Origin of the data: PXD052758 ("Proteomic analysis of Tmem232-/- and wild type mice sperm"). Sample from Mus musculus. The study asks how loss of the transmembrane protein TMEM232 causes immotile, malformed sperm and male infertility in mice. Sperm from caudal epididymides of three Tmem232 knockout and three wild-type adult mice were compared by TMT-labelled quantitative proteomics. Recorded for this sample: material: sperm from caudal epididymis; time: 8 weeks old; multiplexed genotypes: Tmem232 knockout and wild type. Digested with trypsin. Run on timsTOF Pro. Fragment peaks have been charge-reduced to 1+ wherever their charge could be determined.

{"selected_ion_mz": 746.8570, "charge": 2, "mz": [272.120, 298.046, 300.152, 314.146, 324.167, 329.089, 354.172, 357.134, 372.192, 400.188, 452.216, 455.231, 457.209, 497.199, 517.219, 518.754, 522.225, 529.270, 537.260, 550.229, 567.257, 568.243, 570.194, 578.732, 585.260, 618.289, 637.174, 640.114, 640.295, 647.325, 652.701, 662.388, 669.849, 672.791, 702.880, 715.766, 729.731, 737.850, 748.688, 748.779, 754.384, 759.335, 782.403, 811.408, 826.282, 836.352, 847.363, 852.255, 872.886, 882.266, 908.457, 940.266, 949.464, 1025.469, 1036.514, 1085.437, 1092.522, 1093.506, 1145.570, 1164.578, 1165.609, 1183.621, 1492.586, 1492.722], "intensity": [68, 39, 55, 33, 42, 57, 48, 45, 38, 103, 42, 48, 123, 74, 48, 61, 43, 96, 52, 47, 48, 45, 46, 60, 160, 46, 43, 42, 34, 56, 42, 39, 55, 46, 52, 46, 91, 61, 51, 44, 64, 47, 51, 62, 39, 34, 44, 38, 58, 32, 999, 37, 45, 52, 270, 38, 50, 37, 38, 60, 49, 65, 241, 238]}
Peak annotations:
529.270  y5
754.384  y8
811.408  y9
908.457  y10
1036.514  y12
518.754  y12^2
1164.578  y13
457.209  b5
585.260  b7
640.295  y7-NH3
497.199  b6-NH3
567.257  b7-H2O
568.243  b7-NH3
737.850  p-H2O^2
314.146  internal-GAQG
Leading candidate: EAGAQGAPGPAGPAGER, 90%
PTMs: none | Molecular formula: C61H97N21O23 | Theoretical neutral mass: 1491.7066 Da | Precursor error: -4.8 ppm | Precursor neutral mass: 1491.699 Da | Stretches of unproven order: E1-A4, G6-A7, P10-G12, P13-R17